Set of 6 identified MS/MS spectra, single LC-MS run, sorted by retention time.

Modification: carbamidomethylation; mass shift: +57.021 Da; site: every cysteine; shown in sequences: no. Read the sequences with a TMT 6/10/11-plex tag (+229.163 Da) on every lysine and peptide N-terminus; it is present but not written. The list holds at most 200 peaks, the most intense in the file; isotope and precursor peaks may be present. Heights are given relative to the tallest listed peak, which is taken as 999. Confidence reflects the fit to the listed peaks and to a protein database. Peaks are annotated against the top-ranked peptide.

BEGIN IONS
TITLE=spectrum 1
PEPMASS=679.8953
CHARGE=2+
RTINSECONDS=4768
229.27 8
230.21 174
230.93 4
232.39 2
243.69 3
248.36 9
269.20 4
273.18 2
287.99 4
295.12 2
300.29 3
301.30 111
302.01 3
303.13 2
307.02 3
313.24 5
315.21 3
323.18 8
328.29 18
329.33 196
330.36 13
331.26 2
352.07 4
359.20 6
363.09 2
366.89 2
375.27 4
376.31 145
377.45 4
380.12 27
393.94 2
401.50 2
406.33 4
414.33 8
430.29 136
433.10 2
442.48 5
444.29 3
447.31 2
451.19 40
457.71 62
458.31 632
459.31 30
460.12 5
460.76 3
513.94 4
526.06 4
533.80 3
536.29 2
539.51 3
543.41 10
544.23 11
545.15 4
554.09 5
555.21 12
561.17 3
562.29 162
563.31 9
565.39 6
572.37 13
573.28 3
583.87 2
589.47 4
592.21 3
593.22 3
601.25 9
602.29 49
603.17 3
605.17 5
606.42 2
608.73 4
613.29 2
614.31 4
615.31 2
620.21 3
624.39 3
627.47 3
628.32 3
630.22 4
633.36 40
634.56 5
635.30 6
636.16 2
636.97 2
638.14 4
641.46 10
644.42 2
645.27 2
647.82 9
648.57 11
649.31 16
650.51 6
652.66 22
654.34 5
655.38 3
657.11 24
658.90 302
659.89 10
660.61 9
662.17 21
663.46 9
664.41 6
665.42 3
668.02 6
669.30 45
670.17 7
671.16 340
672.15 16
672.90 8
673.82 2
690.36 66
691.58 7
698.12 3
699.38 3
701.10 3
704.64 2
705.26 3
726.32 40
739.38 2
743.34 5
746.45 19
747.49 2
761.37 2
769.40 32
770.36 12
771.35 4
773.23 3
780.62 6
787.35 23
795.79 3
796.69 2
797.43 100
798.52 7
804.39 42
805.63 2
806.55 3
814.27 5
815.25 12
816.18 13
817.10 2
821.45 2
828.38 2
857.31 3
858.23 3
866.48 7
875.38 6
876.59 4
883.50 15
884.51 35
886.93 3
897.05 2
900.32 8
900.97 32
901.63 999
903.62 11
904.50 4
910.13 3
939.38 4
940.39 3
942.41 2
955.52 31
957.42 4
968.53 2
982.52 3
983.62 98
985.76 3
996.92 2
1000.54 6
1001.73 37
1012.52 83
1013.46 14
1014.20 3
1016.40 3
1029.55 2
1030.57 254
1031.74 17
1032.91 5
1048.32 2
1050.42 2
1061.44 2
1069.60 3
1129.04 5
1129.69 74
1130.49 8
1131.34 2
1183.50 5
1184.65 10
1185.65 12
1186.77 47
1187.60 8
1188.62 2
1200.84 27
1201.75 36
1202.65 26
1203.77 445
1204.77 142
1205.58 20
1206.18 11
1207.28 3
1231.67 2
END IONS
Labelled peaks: y1 +K 376.31, y2 +W 562.29, y3 +A 633.36, y4 +G 690.36, y5 +N 804.39, y6 +P 901.63, y6^2+ 451.19, y7 +E 1030.57, b1 +V 329.33, b2 +E 458.31, b4 +PN 669.30, b5 +G 726.32, b6 +A 797.43, b7 +W 983.62, y5-NH3 787.35, y6-NH3 884.51, y7-H2O 1012.52, a1 301.30, a2 430.29, a6 769.40, a7 955.52, parent-H2O^2+ 671.16, y1 iso1 377.45, b2 iso1 459.31, y2 iso1 563.31, y3 iso1 634.56, b4 iso1 670.17, b6 iso1 798.52, y7-H2O iso1 1013.46, y7 iso1 1031.74
Match: VEPNGAWK - almost certain, 99%

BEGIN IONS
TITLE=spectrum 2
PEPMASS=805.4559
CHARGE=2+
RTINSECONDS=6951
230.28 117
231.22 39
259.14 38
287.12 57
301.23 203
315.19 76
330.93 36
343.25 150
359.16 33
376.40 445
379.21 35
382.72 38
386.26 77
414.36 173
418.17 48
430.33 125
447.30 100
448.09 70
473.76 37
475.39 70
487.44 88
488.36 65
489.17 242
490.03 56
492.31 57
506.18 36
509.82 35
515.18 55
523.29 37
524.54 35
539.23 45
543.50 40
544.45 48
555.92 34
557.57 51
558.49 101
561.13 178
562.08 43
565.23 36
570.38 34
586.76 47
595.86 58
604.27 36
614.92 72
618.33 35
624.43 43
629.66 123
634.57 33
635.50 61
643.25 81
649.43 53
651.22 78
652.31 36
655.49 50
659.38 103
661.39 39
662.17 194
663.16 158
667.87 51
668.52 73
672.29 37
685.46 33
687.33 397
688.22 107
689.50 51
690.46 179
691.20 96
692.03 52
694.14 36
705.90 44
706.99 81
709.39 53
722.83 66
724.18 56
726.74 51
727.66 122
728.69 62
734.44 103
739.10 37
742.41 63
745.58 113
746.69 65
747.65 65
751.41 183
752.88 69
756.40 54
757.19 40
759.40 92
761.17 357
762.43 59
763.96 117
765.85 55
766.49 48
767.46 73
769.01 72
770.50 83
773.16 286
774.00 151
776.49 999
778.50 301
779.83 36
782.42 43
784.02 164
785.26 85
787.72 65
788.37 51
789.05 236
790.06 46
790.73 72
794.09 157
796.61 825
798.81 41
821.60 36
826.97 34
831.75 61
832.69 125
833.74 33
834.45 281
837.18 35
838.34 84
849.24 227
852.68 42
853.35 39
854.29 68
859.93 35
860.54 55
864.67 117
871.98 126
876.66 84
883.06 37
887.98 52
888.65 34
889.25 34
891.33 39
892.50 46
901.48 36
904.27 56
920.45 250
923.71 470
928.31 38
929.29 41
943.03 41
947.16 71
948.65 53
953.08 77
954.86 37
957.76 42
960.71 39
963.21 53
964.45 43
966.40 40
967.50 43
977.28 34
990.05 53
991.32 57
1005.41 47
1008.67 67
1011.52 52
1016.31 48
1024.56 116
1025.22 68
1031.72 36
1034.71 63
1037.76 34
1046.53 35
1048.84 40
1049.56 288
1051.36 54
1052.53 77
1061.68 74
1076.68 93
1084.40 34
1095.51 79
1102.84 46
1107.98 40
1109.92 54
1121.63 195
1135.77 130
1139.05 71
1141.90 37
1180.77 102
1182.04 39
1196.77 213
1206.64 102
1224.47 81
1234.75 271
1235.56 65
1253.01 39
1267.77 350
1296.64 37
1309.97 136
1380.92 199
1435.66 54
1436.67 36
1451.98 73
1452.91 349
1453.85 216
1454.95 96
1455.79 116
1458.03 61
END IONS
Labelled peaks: y1 +K 376.40, y2 +L 489.17, y4 +CE 778.50, y6 +AA 920.45, y7 +E 1049.56, y8 +F 1196.77, y9 +I 1309.97, b1 +A 301.23, b2 +I 414.36, b4 +FE 690.46, b6 +AA 832.69, b8 +CE 1121.63, b9 +L 1234.75, parent-H2O^2+ 796.61, y2 iso1 490.03, b6 iso1 833.74, b9 iso1 1235.56
Match: AIFEAACELK - almost certain, 99%

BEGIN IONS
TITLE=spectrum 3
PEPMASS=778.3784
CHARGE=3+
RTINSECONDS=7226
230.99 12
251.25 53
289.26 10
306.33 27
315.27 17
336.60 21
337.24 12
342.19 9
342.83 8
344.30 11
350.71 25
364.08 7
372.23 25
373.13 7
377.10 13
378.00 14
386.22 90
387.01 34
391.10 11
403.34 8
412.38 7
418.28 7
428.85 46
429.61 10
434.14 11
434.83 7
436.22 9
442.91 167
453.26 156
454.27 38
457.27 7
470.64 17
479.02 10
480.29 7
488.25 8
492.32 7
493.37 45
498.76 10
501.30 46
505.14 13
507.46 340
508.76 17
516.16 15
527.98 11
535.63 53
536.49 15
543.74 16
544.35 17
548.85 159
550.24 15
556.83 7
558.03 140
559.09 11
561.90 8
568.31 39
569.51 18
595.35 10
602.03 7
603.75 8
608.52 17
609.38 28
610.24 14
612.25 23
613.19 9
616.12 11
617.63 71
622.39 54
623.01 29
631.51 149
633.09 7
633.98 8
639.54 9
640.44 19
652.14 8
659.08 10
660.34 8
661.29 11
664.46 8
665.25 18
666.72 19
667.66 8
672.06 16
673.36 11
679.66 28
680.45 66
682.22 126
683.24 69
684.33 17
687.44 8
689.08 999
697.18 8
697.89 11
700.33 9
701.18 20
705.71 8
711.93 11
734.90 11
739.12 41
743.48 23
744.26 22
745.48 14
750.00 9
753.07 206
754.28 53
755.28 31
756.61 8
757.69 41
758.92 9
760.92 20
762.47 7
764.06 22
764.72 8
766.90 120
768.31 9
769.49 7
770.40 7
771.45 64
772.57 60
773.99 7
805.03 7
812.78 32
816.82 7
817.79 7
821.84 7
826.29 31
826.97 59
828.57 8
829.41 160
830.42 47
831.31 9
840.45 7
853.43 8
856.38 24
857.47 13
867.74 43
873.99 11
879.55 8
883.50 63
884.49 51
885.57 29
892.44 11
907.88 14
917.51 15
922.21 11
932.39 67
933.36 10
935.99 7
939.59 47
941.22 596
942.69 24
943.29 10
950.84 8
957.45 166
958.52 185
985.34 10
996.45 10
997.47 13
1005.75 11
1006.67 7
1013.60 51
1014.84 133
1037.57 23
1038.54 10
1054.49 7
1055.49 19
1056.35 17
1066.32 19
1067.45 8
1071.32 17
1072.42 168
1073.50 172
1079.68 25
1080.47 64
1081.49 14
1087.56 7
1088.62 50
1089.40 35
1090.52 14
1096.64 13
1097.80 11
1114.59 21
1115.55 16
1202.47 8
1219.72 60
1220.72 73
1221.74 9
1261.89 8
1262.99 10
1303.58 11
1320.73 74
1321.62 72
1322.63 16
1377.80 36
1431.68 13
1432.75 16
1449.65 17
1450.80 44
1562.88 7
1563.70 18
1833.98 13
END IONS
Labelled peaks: y2 +MR 306.33, y3 +F 453.26, y4 +D 568.31, y5 +N 682.22, y6 +F 829.41, y7 +Q 957.45, y8 +D 1072.42, y9 +F 1219.72, y10 +T 1320.73, b2 +RD 501.30, b2^2+ 251.25, b4^2+ +QA 350.71, b5 +A 771.45, b6^2+ +I 442.91, b7 +E 1013.60, b7^2+ 507.46, b8 +T 1114.59, b8^2+ 558.03, b9^2+ +F 631.51, b10^2+ +D 689.08, b11^2+ +Q 753.07, b13^2+ +FN 883.50, b14^2+ +D 941.22, b15^2+ +F 1014.84, b8-H2O^2+ 548.85, b9-H2O^2+ 622.39, b1 or b5^2+ 386.22, y3 iso1 454.27, y5 iso1 683.24, y6 iso1 830.42, b8 iso1 1115.55, y10 iso1 1321.62
Match: RDQAAIETFDQFNDFMR - almost certain, 99%

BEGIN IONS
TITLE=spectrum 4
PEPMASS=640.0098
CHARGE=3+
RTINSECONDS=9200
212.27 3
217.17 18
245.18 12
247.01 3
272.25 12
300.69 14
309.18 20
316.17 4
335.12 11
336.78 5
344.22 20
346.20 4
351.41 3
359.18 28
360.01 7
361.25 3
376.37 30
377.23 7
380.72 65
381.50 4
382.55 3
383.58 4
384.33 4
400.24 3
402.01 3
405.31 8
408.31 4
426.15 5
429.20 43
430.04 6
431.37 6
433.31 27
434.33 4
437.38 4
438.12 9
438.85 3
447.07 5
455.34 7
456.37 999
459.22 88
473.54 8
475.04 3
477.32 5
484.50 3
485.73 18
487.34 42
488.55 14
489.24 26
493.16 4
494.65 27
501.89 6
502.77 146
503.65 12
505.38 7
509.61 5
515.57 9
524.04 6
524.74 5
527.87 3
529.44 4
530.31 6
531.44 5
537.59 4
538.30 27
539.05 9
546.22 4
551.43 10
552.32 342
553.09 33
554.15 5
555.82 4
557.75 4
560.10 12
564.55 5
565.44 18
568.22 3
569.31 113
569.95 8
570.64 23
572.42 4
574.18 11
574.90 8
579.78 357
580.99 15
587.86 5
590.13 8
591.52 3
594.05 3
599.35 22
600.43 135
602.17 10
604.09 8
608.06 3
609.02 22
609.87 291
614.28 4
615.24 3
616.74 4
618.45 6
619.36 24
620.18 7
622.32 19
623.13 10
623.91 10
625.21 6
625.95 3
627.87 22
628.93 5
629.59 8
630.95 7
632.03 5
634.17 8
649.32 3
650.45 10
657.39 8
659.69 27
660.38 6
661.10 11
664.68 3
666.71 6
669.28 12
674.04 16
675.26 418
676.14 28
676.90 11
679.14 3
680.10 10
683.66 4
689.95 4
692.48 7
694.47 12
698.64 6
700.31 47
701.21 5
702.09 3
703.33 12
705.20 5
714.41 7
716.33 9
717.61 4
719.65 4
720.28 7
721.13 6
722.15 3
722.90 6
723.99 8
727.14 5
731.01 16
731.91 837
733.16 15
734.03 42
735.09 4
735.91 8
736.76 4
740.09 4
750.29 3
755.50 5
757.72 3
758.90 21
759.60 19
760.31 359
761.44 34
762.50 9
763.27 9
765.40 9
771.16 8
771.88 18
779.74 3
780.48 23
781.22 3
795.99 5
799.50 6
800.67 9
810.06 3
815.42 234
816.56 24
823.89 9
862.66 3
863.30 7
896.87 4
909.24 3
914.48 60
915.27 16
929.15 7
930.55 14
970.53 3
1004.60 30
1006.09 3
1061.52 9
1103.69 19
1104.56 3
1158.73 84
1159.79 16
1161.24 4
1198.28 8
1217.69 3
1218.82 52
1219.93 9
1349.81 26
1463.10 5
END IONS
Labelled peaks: y3 +SPR 359.18, y4 +P 456.37, y5 +L 569.31, y6 +M 700.31, y7 +D 815.42, y8 +V 914.48, y10 +PF 1158.73, y10^2+ 579.78, b3 +GSL 487.34, b4 +L 600.43, b5 +C 760.31, b7 +PF 1004.60, b7^2+ 502.77, b8^2+ +V 552.32, b9 +D 1218.82, b9^2+ 609.87, b10 +M 1349.81, b10^2+ 675.26, b11^2+ +L 731.91, b12^2+ +P 780.48, a3 459.22, y3 iso1 360.01, y6 iso1 701.21, b5 iso1 761.44, y10 iso1 1159.79, b9 iso1 1219.93
Match: GSLLCPFVDMLPSPR - almost certain, 99%

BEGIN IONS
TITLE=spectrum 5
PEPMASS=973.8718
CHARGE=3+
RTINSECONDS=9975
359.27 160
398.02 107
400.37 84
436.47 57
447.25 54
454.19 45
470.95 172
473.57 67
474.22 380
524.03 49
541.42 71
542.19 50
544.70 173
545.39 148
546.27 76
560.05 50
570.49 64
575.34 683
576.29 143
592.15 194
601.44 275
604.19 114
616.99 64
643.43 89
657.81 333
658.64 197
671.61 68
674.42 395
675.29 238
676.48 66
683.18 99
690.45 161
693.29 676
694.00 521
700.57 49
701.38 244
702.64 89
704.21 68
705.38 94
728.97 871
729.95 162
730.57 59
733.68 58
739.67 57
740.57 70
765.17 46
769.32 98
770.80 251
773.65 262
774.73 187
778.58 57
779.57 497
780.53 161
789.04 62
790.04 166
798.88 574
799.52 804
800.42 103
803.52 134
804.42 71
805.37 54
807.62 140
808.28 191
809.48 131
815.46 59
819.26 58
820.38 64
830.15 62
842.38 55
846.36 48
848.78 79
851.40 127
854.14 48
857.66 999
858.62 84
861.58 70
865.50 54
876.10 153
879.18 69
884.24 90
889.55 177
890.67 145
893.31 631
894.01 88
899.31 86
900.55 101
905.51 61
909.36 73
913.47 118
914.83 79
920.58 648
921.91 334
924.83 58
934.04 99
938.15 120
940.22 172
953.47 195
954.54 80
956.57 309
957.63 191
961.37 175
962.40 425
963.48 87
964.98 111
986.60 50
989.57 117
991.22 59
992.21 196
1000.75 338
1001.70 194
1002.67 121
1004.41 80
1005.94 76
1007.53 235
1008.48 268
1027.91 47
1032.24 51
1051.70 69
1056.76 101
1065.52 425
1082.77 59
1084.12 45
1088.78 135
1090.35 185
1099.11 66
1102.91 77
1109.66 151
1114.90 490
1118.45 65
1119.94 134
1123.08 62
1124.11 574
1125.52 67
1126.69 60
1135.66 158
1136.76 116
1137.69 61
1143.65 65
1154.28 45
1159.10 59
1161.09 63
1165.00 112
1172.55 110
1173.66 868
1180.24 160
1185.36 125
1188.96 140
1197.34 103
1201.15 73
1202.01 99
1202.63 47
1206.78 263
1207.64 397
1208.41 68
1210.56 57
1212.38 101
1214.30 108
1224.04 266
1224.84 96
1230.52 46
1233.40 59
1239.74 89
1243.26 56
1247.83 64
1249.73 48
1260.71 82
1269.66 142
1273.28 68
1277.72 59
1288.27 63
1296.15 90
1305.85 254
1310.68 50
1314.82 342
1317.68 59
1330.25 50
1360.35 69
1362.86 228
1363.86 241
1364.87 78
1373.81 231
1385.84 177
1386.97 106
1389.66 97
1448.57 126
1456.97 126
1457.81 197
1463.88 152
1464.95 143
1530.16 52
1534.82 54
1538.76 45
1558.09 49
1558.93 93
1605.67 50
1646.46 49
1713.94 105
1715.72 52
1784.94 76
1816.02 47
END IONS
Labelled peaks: y3 +ALR 359.27, y4 +D 474.22, y5 +T 575.34, y6 +V 674.42, y8 +FV 920.58, y9 +S 1007.53, y10 +Q 1135.66, y11 +A 1206.78, y12 +V 1305.85, y13 +G 1362.86, y14 +T 1463.88, y15 +A 1534.82, y25^2+ 1260.71, y26^2+ +A 1296.15, b2 +VA 400.37, b5 +AAT 643.43, b6 +S 730.57, b11 1314.82, b12 +A 1385.84, b13^2+ +A 728.97, b14^2+ +T 779.57, b16 +GV 1713.94, b16^2+ 857.66, b17 +A 1784.94, b17^2+ 893.31, b19^2+ +QS 1000.75, b21^2+ +FV 1124.11, y9-H2O 989.57, b15-H2O^2+ 798.88, b21-H2O^2+ 1114.90, y16^2+ or a7 803.52, y5 iso1 576.29, y10 iso1 1136.76, y13 iso1 1363.86, b12 iso1 1386.97, y14 iso1 1464.95
Match: VAAATSTQELLAATGVAQSFVVTDALR - almost certain, 99%

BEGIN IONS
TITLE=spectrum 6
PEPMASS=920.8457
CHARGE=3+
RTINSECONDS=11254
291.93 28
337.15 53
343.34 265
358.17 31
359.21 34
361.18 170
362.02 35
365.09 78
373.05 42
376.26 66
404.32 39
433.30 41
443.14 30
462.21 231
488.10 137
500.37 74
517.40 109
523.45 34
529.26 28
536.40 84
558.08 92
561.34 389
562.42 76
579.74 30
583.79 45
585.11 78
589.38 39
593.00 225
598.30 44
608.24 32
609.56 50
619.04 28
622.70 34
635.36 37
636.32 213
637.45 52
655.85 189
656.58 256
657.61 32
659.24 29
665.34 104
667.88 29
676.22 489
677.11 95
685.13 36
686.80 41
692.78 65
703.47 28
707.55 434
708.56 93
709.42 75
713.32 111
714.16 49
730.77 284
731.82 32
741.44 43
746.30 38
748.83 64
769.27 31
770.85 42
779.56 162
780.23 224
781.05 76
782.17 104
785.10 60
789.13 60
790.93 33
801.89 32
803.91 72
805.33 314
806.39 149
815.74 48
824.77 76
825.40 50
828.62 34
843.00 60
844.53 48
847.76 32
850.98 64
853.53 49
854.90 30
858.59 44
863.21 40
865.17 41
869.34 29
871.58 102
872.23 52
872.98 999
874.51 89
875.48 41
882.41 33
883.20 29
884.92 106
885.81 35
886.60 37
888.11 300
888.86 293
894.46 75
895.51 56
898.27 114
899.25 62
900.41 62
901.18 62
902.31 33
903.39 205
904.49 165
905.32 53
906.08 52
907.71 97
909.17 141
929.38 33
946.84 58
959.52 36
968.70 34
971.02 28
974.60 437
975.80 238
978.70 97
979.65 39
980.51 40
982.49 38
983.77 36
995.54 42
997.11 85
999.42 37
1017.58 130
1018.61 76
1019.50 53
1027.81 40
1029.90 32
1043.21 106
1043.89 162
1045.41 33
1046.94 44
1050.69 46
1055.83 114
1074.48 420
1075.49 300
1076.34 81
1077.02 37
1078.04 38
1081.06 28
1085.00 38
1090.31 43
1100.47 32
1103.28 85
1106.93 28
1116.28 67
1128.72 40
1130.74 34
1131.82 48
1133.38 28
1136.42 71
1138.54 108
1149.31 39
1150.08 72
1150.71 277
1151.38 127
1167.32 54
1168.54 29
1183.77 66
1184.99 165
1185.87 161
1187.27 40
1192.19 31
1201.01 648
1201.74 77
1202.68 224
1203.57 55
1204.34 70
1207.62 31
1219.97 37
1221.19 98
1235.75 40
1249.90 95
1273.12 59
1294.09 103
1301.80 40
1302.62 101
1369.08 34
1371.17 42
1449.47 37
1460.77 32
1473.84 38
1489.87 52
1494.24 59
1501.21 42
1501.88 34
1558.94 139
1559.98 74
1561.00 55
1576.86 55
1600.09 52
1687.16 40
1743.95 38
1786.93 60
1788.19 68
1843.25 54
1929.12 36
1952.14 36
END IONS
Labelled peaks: y3 +GER 361.18, y4 +T 462.21, y5 +V 561.34, y6 +D 676.22, y7 +E 805.33, y9 +VI 1017.58, y10 +G 1074.48, y11 +Q 1202.68, y12 +V 1301.80, y15 +SGM 1576.86, y17 +PI 1786.93, b1 +L 343.34, b4 +PPV 636.32, b5 +A 707.55, b7 +PV 903.39, b8 +A 974.60, b9^2+ +P 536.40, b12^2+ +ISG 665.34, b13^2+ +M 730.77, b14 +V 1558.94, b16 +QG 1743.95, b16^2+ 872.98, b18^2+ +VI 978.70, b19^2+ +E 1043.21, b22^2+ +DVT 1201.01, b24^2+ +GE 1294.09, y17-H2O^2+ 884.92, b12-H2O^2+ 655.85, b10^2+ or y11-H2O^2+ 593.00, y3 iso1 362.02, y5 iso1 562.42, b4 iso1 637.45, y6 iso1 677.11, b5 iso1 708.56, y7 iso1 806.39, y9 iso1 1018.61, y10 iso1 1075.49, y11 iso1 1203.57, b14 iso1 1559.98
Match: LPPVAPVAPISGMVQGVIEDVTGER - almost certain, 99%

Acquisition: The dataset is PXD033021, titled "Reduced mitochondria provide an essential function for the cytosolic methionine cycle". The sample under study is from Paratrimastix pyriformis. Experimental condition: material: cells; tmt channels: differential centrifugation subcellular fractions (LOPIT). Digestion protease: trypsin. The spectra come from Orbitrap Fusion, and fragmentation was by CID. Fragment m/z values are accurate only to about 0.5.